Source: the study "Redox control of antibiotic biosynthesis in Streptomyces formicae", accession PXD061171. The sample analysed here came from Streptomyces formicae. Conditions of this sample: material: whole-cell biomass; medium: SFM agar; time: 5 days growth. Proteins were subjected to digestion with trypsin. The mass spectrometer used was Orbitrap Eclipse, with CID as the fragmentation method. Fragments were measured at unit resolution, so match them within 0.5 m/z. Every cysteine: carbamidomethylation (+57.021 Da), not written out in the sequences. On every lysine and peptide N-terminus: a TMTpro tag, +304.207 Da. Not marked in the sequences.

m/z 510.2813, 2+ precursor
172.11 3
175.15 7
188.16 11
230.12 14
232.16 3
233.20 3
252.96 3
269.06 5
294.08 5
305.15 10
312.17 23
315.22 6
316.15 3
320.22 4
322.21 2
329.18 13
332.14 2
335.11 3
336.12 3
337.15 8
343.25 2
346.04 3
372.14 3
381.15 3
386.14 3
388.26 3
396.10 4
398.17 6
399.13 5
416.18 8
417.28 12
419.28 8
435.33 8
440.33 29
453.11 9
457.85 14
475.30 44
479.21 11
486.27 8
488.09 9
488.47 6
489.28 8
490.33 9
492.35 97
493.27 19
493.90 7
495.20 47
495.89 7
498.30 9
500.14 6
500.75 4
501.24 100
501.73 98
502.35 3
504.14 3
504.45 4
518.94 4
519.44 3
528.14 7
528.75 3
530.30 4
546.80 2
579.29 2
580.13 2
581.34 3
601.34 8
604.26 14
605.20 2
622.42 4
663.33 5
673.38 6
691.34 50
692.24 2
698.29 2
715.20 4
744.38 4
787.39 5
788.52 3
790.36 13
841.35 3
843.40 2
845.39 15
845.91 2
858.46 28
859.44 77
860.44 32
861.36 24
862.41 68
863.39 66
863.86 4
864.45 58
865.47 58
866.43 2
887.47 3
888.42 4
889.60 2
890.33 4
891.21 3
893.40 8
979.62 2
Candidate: NANSPGR (confidence 0.99)
Modifications: only the fixed ones; Monoisotopic mass: 1018.5480 Da; Share of listed intensity explained: 20%; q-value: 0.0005; Precursor neutral mass: 1018.548 Da; Order taken from the database: none
Annotation:
mz,ion
501.24,precursor-H2O²⁺
691.34,b_4
312.17,y_3-NH3
845.39,b_6
604.26,b_3
329.18,y_3
490.33,b_2
416.18,y_4
419.28,b_1
601.34,y_6
175.15,y_1
673.38,b_4-H2O
398.17,y_4-H2O
530.30,y_5
232.16,y_2
605.20,b_3 isotope
692.24,b_4 isotope